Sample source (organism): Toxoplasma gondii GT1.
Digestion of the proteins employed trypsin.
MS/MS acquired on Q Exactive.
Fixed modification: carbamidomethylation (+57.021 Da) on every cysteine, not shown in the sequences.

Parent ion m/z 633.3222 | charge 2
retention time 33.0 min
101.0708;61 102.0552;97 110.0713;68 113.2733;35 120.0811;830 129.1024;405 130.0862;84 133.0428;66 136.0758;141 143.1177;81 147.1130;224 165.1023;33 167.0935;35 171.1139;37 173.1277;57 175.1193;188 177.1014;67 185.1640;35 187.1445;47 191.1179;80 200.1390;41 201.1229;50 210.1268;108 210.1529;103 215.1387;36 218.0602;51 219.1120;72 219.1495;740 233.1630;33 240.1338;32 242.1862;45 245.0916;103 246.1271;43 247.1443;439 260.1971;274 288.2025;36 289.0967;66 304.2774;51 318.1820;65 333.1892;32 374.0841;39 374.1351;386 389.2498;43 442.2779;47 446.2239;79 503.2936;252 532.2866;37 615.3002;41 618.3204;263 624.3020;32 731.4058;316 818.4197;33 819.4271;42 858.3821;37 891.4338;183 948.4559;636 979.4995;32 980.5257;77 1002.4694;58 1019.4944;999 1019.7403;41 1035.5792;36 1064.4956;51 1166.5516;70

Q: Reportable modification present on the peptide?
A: Nope.

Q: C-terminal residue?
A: R = arginine.

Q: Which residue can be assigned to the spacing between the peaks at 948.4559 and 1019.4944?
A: That is a gap of 71.0385, so it matches alanine (A) (residue mass 71.0371).

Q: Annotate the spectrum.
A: y_1 (175.1193); y_2 (288.2025); y_3 (389.2498); y_4 (503.2936); y_5 (618.3204); y_6 (731.4058); y_7 (891.4338); y_7^2+ (446.2239); y_8 (948.4559); y_9 (1019.4944); y_10 (1166.5516); b_2 (247.1443); b_3 (318.1820); y_9-17 (1002.4694); a_2 (219.1495); int. TI-28 (187.1445); int. FA-28 (191.1179); int. TI (215.1387); int. GC (218.0602); int. FA (219.1120); int. AGC (289.0967); immonium F (120.0811); immonium C(cam) (133.0428)

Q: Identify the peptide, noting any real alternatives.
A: {"VFAGCLDNTIR": 0.99}